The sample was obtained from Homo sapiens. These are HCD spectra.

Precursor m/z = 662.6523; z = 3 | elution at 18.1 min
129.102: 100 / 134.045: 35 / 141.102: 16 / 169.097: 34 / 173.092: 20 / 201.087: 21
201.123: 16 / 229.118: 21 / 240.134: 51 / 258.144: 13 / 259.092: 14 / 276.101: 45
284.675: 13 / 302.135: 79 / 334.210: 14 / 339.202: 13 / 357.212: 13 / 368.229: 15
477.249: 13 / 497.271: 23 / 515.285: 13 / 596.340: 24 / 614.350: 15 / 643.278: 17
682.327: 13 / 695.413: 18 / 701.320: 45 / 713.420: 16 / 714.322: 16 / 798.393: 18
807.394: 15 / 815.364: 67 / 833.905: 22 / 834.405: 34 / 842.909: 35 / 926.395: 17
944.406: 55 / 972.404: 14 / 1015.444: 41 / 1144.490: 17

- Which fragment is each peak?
  y1 +N(+0.98) = 134.045, y3 +PA = 302.135, y7 = 701.320, y8 +N = 815.364, y9 +E = 944.406, y10 +A = 1015.444, y11 +E = 1144.490, b2 +EK = 258.144, b4 +KE = 515.285, b5 +V = 614.350, b6 +V = 713.420, b6 2+ = 357.212, b14 2+ = 807.394, b15 2+ +A = 842.909, y9-H2O = 926.395, b2-H2O = 240.134, b3-H2O = 368.229, b4-H2O = 497.271, b5-H2O = 596.340, b6-H2O = 695.413, b8-H2O 2+ = 477.249, b14-H2O 2+ = 798.393, b15-H2O 2+ = 833.905, b15-NH3 2+ = 834.405, int. AP-CO = 141.102, int. AP = 169.097, int. EA-CO = 173.092, int. EA = 201.087, int. EV-CO = 201.123, int. EV = 229.118, int. EE = 259.092

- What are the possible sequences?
  1. EKKEVVEEAENGRDAPAN(+0.98) [0.99]

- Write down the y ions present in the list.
  y1, y3, y7, y8, y9, y10 and y11.

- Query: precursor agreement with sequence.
  Referenced to the computed m/z of 662.6519, the error is +0.7 ppm.